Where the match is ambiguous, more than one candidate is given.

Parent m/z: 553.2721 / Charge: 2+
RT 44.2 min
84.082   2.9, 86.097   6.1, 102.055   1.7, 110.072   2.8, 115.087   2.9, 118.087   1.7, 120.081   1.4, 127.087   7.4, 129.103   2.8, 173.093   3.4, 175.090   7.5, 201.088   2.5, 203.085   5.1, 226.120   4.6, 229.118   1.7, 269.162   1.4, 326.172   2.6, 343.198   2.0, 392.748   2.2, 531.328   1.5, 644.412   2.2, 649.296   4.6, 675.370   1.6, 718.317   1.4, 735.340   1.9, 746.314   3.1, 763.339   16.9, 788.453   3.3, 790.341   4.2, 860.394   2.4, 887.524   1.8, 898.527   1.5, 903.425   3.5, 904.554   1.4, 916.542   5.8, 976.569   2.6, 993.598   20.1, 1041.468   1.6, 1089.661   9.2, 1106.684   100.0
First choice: RESFENPQV, 90%
PTMs: none
Elemental formula: C47H72N14O17
Explained intensity: 16%
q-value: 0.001
Protein: Microtubule-associated tumor suppressor 1 (MTUS1, Q9ULD2)
Measured neutral mass: 1104.530 Da
Residues the ladder does not order: R1-E5
Assigned peaks: 102.055 (E immonium) | 118.087 (y1) | 120.081 (F immonium) | 229.118 (y2-NH3) | 326.172 (y3-NH3) | 343.198 (y3) | 649.296 (b5) | 735.340 (a6) | 746.314 (b6-NH3) | 763.339 (b6) | 860.394 (b7)

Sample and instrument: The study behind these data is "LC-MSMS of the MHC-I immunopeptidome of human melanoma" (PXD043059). The sample analysed here came from Homo sapiens. Conditions of this sample: extract: MHC class I immunoprecipitated peptides. Note that the peptides were measured with no protease digestion. Acquired on orbitrap.